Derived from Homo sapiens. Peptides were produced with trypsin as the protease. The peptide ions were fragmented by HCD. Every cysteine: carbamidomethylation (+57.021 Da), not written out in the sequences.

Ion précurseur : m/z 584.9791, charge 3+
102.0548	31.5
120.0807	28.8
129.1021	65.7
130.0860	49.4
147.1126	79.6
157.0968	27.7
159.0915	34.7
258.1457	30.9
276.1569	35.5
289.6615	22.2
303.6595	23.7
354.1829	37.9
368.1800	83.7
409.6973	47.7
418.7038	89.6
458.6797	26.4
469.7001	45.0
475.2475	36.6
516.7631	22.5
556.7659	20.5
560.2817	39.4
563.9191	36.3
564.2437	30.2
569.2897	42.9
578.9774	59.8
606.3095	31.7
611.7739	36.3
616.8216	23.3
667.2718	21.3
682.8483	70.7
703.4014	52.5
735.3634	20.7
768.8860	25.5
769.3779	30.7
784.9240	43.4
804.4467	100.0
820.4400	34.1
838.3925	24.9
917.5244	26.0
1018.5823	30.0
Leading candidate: (+42.01)-AAQRHETLTSLNLEK
Conf.: 99%
Theoretical neutral mass: 1751.9166 Da
Cleavages seen: 11 of 14
From protein: Protein FAM162A (FAM162A, Q96A26)
Location: 125-139
Fragment ions:
ion	m/z
y7	804.4467
b7 2+	418.7038
b6 2+	368.1800
y1	147.1126
b12 2+	682.8483
y1-H2O	129.1021
precursor-H2O 3+	578.9774
y6	703.4014
y1-NH3	130.0860
b7-H2O 2+	409.6973
y13 2+	784.9240
b10 2+	569.2897
b10-H2O 2+	560.2817
b8 2+	475.2475
y2	276.1569
y14 2+	820.4400
b5	606.3095
Imm-E	102.0548
y2-H2O	258.1457
y9	1018.5823
a2	157.0968
y8	917.5244
b5 2+	303.6595
b11-H2O 2+	616.8216
b9-H2O 2+	516.7631
b6	735.3634